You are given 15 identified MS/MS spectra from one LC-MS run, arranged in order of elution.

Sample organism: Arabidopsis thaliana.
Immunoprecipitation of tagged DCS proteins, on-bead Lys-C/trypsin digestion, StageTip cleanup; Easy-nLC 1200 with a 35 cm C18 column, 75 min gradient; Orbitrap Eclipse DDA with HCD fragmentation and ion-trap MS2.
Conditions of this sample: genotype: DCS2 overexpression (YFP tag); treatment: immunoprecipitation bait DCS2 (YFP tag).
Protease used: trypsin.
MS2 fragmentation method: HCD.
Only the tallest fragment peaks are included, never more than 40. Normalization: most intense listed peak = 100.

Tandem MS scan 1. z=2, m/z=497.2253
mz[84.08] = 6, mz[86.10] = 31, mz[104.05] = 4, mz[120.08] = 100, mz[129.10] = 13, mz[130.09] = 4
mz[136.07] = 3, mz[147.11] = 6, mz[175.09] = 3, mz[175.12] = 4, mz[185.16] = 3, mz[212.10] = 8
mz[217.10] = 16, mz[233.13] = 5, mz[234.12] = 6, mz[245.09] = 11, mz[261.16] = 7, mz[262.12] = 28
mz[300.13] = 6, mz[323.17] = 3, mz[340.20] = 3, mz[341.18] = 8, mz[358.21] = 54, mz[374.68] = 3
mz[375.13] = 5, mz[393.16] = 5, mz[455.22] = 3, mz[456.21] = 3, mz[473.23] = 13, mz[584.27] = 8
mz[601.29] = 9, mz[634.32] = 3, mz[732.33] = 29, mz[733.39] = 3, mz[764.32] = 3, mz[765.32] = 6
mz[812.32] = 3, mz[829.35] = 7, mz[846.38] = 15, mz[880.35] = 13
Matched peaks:
y1 147.11
y2 261.16
y3 358.21
y4 473.23
y5 601.29
y6 732.33
y7 846.38
b2 262.12
b3 393.16
y1-H2O 129.10
y1-NH3 130.09
y3-H2O 340.20
y3-NH3 341.18
y4-H2O 455.22
y4-NH3 456.21
y5-NH3 584.27
y7-NH3 829.35
b2-NH3 245.09
a2 234.12
internal PN 212.10
internal MQD 375.13
imm(K-NH3) 84.08
imm(M) 104.05
imm(F) 120.08
Match: FNMQDPNK
Chance of being right: 99%
Other candidates: -

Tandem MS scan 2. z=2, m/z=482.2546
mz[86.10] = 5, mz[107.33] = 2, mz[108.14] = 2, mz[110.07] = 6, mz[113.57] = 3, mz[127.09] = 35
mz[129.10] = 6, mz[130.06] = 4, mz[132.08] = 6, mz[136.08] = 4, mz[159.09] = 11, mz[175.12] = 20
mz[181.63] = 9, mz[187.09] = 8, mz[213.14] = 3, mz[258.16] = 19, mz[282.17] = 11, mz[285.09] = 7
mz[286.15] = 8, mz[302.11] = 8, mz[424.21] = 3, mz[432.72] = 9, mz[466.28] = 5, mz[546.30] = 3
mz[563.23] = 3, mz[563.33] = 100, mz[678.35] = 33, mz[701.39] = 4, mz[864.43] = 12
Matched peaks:
y1 175.12
y3 466.28
y4 563.33
y4 2+ 282.17
y5 678.35
y6 864.43
y6 2+ 432.72
b2 286.15
y4-NH3 546.30
y6-NH3 2+ 424.21
a2 258.16
internal WD 302.11
imm(Y) 136.08
imm(W) 159.09
Match: VWDPYKR
Chance of being right: 99%
Other candidates: -

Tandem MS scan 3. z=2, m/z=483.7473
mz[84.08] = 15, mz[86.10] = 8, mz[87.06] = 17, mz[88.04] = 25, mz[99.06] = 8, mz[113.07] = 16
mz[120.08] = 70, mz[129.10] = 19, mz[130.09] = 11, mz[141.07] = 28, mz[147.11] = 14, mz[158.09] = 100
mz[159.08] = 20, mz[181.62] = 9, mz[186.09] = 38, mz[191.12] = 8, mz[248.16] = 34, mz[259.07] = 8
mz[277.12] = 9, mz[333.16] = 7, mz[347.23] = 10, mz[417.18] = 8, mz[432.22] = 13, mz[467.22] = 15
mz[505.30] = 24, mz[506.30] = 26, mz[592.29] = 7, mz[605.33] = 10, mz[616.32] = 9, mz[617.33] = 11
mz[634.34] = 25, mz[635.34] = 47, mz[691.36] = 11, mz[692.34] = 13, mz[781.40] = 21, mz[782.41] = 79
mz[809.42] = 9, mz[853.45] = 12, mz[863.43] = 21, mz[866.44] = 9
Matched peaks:
y1 147.11
y2 248.16
y3 347.23
y5 505.30
y6 634.34
y7 781.40
b2 186.09
b3 333.16
y1-H2O 129.10
y1-NH3 130.09
y6-H2O 616.32
a1 87.06
a2 158.09
internal SA-H2O 141.07
internal SA 159.08
internal FE 277.12
imm(K-NH3) 84.08
imm(F) 120.08
Match: NAFESAVTK
Chance of being right: 99%
Other candidates: -

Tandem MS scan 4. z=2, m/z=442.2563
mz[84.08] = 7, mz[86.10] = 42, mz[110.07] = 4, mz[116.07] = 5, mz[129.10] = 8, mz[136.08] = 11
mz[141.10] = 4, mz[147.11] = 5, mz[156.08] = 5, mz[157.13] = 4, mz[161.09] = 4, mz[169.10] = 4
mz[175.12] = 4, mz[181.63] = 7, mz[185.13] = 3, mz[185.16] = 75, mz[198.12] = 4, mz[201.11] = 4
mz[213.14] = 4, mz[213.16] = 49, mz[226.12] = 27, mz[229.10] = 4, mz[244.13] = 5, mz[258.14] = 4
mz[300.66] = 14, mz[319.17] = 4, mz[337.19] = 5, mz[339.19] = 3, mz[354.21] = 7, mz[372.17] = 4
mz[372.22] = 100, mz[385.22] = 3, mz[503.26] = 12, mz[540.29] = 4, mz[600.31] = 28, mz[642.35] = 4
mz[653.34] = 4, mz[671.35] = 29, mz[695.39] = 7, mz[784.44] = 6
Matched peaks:
y1 147.11
y3 372.22
y4 503.26
y5 600.31
y5 2+ 300.66
y6 671.35
y7 784.44
b2 213.16
y1-H2O 129.10
y2-NH3 258.14
y3-H2O 354.21
a2 185.16
internal AP-CO 141.10
internal LA-CO 157.13
internal AP 169.10
internal LA 185.13
internal PQ-CO 198.12
internal PM-CO 201.11
internal PQ 226.12
internal PM 229.10
imm(K-NH3) 84.08
imm(L/I) 86.10
Match: VLAPMPQK
Chance of being right: 99%
Other candidates: -

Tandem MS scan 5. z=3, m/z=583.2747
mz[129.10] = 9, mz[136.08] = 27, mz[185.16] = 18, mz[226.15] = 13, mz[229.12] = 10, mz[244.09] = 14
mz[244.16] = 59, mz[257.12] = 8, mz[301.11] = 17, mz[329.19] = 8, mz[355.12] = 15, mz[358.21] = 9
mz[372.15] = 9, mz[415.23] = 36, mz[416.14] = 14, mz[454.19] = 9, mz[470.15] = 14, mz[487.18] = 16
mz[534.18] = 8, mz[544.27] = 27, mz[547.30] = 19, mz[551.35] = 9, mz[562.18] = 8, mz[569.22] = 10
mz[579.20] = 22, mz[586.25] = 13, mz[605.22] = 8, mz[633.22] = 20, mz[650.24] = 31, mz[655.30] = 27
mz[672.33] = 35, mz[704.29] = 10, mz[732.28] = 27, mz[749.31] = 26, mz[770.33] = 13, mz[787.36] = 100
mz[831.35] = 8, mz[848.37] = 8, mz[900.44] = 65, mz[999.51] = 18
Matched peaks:
y2 244.16
y3 358.21
y4 415.23
y5 544.27
y6 672.33
y7 787.36
y8 900.44
y9 999.51
b5 579.20
b6 650.24
b7 749.31
b8 848.37
y1-H2O 129.10
y2-H2O 226.15
y6-NH3 655.30
y7-NH3 770.33
b5-NH3 562.18
b7-NH3 732.28
b8-NH3 831.35
internal ID 229.12
internal DQ 244.09
internal NAA 257.12
internal DNA 301.11
internal DNAA 372.15
internal DDNA 416.14
imm(Y) 136.08
Match: YDDNAAVVIDQEGNPK
Chance of being right: 99%
Other candidates: -

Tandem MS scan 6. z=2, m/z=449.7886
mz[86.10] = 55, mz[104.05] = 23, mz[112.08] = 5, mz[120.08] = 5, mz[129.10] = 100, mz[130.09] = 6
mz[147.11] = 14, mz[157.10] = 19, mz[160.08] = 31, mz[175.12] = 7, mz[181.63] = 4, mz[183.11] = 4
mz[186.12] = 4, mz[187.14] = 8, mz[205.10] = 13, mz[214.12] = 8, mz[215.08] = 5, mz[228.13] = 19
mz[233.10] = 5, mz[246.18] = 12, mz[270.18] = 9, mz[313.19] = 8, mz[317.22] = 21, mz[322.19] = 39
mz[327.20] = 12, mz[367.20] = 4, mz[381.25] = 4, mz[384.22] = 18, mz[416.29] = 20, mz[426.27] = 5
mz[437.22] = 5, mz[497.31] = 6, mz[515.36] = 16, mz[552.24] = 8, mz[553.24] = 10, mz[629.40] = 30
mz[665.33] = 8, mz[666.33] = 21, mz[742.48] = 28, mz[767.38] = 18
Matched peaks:
y1 147.11
y2 246.18
y3 317.22
y4 416.29
y5 515.36
y6 629.40
y7 742.48
b2 157.10
b3 270.18
b4 384.22
y1-NH3 130.09
b4-NH3 367.20
a2 129.10
internal NV-CO 186.12
internal NV 214.12
internal LN 228.13
internal NVV 313.19
internal VLN 327.20
internal VLNV 426.27
imm(L/I) 86.10
Match: GVLNVVAVK
Chance of being right: 99%
Other candidates: -

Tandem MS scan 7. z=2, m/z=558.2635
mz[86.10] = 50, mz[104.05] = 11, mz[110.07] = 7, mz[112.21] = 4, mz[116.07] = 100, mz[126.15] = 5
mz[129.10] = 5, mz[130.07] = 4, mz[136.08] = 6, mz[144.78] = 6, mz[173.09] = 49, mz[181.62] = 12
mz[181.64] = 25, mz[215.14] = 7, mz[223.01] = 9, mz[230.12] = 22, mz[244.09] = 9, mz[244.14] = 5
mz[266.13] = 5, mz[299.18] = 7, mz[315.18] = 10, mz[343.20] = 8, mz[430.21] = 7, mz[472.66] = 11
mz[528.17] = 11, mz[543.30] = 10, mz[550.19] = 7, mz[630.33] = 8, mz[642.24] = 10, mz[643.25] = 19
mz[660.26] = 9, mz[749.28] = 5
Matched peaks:
y1 116.07
y2 173.09
y3 230.12
y4 343.20
b6 660.26
b6-H2O 642.24
internal EN 244.09
internal NAI 299.18
imm(L/I) 86.10
Match: EDTENAILGGP
Chance of being right: 99%
Other candidates: -

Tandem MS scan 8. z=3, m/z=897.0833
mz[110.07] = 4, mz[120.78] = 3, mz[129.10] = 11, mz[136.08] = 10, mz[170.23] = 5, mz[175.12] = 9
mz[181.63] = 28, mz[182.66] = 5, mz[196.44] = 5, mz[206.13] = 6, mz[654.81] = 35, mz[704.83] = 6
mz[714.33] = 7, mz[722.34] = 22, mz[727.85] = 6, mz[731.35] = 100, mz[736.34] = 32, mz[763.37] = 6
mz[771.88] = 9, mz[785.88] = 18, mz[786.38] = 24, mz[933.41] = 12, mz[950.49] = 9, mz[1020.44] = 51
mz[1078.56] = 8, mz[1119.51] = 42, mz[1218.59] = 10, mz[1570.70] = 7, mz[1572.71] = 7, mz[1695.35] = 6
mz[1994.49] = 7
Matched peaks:
y1 175.12
y6 731.35
y8 933.41
y9 1020.44
y10 1119.51
y11 1218.59
b8 950.49
b10 1078.56
b12 2+ 654.81
b13 2+ 736.34
b14 2+ 785.88
y6-NH3 714.33
imm(H) 110.07
imm(Y) 136.08
b14 2+ 13C 786.38
Match: KEEAIEHLGADDYVVSSDPAEMQR
Chance of being right: 90%
Other candidates: -

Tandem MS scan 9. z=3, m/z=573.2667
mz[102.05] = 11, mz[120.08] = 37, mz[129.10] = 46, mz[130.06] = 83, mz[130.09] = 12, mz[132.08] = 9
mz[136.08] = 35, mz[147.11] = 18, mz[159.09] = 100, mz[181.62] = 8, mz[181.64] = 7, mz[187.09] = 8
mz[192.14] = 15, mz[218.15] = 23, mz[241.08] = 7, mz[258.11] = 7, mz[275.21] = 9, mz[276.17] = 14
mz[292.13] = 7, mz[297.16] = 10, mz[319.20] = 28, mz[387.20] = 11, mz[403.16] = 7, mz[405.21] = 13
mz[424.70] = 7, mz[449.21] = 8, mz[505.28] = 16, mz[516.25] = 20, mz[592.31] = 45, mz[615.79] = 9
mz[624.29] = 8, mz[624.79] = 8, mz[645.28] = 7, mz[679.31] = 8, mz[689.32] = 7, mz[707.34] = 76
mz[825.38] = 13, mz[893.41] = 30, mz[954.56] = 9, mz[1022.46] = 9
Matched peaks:
y1 147.11
y2 218.15
y3 319.20
y4 505.28
y5 592.31
y6 707.34
y7 893.41
y8 1022.46
b2 276.17
b3 405.21
b6 825.38
y1-H2O 129.10
y1-NH3 130.09
y6-H2O 689.32
b3-H2O 387.20
b5-NH3 679.31
internal QE 258.11
internal YQ 292.13
imm(E) 102.05
imm(F) 120.08
imm(Y) 136.08
imm(W) 159.09
Match: FKEYQEWDSWTAK
Chance of being right: 99%
Other candidates: -

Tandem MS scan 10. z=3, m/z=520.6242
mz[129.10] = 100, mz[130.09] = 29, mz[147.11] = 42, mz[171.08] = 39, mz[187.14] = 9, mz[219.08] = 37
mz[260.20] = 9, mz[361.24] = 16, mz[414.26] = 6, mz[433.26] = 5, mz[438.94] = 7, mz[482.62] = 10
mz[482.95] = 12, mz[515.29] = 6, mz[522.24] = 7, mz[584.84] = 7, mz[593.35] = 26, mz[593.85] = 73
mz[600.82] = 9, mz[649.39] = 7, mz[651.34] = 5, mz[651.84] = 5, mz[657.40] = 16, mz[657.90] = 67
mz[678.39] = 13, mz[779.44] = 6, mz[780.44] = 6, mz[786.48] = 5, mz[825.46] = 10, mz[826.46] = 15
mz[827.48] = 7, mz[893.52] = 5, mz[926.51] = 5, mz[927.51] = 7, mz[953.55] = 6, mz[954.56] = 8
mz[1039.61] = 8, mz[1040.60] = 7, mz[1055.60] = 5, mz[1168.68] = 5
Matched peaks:
y1 147.11
y2 260.20
y3 361.24
y10 2+ 593.35
y11 2+ 657.40
b4 522.24
y1-H2O 129.10
y1-NH3 130.09
y10-NH3 1168.68
y10-NH3 2+ 584.84
a2 219.08
internal PRPVLD 678.39
Match: DMKFPRPVLDTLK
Chance of being right: 99%
Other candidates: -

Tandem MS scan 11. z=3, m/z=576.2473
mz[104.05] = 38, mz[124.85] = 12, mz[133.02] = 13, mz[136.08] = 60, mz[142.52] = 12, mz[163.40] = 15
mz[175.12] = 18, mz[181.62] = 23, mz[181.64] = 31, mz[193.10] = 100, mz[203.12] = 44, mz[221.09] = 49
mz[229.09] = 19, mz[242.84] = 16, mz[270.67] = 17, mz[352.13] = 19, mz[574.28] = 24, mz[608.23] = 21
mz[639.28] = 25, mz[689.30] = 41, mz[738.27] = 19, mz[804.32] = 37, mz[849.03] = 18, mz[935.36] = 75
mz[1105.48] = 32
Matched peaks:
y1 175.12
y4 574.28
y5 689.30
y6 804.32
y7 935.36
y9 1105.48
b2 221.09
b3 352.13
a2 193.10
internal GNG 229.09
imm(M) 104.05
imm(Y) 136.08
Match: GYMVGNGLMDDFHDR
Chance of being right: 99%
Other candidates: -

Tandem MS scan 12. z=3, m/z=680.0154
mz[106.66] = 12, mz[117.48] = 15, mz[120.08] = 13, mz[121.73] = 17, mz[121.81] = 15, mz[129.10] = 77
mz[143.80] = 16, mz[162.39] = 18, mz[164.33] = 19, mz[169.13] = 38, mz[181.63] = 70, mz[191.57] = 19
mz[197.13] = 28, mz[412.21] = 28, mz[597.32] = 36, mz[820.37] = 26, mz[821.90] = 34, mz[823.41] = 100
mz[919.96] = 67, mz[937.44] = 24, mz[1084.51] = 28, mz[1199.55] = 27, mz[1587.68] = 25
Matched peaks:
y4 597.32
y6 823.41
y6 2+ 412.21
y7 937.44
y8 1084.51
y9 1199.55
y13 2+ 821.90
y15 2+ 919.96
internal PV-CO 169.13
internal PV 197.13
imm(F) 120.08
Match: KAPVLSDKDFNPEFFQR
Chance of being right: 90%
Other candidates: -

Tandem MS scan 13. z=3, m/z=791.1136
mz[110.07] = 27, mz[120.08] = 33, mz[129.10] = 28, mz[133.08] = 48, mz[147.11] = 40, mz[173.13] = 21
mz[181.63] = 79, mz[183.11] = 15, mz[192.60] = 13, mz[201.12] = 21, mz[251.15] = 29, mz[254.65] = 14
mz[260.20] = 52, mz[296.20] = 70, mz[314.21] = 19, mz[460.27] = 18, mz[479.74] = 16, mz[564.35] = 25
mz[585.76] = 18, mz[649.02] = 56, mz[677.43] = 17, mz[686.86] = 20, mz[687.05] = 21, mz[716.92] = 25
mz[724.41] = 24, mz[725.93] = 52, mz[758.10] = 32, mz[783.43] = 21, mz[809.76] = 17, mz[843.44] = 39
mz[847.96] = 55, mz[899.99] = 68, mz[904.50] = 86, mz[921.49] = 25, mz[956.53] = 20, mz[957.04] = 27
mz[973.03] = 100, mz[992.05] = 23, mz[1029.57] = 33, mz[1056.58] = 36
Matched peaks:
y1 147.11
y2 260.20
y4 460.27
y14 2+ 725.93
y15 2+ 783.43
y16 2+ 847.96
y17 2+ 904.50
y18 2+ 973.03
y19 2+ 1029.57
y20 3+ 724.41
y21 3+ 758.10
b2 201.12
b3 314.21
b5 564.35
b6 677.43
b8 921.49
b17 2+ 899.99
b18 2+ 956.53
b19 2+ 992.05
b20 2+ 1056.58
y1-H2O 129.10
y14-H2O 2+ 716.92
b2-H2O 183.11
b3-H2O 296.20
a2 173.13
internal IH 251.15
imm(H) 110.07
b18 2+ 13C 957.04
Match: VTLIHLEDQPRPGVSGVIAELK
Chance of being right: 99%
Other candidates: -

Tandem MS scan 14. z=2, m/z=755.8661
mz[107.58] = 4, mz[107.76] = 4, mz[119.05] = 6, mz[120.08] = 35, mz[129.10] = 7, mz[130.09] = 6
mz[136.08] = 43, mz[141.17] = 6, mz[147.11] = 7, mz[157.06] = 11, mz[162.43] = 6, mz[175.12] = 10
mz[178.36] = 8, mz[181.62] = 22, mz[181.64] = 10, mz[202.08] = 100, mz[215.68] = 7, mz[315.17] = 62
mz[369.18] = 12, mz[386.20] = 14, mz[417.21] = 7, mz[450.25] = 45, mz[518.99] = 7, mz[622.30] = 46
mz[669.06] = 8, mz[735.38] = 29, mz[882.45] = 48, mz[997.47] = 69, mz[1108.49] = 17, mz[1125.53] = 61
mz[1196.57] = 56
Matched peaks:
y1 175.12
y4 450.25
y6 622.30
y7 735.38
y8 882.45
y9 997.47
y10 1125.53
y11 1196.57
b2 202.08
b3 315.17
b4 386.20
b4-NH3 369.18
imm(F) 120.08
Match: SNLAQDFLGDFGAR
Chance of being right: 99%
Other candidates: -

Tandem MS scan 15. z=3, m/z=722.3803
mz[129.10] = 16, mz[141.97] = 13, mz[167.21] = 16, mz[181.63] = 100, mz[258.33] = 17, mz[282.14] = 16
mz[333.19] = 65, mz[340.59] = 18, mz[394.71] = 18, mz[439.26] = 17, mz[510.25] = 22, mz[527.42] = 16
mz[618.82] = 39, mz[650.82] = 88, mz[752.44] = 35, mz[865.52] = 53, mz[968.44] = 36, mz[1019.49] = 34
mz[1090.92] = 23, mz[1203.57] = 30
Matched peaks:
y2 333.19
y8 1019.49
y8 2+ 510.25
y10 1203.57
y11 2+ 650.82
b7 752.44
b8 865.52
y1-H2O 129.10
y11-CH4SO 2+ 618.82
internal PPS 282.14
internal PLDL 439.26
Match: AKNPLDLLPPSPM[+15.9949]VLDDWK
Chance of being right: 90%
Other candidates: -